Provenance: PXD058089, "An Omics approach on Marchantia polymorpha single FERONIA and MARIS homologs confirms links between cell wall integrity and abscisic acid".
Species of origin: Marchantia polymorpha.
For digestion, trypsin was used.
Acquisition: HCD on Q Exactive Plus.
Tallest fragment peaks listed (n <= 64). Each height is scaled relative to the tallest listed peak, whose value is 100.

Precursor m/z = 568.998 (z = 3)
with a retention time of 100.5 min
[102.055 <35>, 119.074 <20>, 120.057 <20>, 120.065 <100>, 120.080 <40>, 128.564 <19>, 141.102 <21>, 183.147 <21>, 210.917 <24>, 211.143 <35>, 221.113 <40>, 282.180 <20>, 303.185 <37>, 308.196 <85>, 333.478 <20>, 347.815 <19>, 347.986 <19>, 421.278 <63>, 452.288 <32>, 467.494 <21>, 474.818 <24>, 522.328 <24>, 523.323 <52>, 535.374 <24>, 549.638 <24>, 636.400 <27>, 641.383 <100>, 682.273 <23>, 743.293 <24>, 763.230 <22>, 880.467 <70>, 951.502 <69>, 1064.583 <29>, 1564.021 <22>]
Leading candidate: APILGALQ[+0.9840]DALPPILTT
Conf.: probable
Molecular formula: C79H133N17O24
Monoisotopic mass: 1703.9709 Da
Share of listed intensity explained: 67%
Measured neutral mass: 1703.972 Da
Ion assignments: 102.055 [y1-H2O+], 120.065 [y1+], 141.102 [a2+], 183.147 [PI-CO internal], 211.143 [PI internal], 221.113 [y2+], 282.180 [b3+], 308.196 [LPP internal], 421.278 [LPPI internal], 452.288 [b5+], 522.328 [PPILT internal], 523.323 [b6+], 636.400 [b7+], 641.383 [y6+], 880.467 [b9+], 951.502 [b10+], 1064.583 [b11+]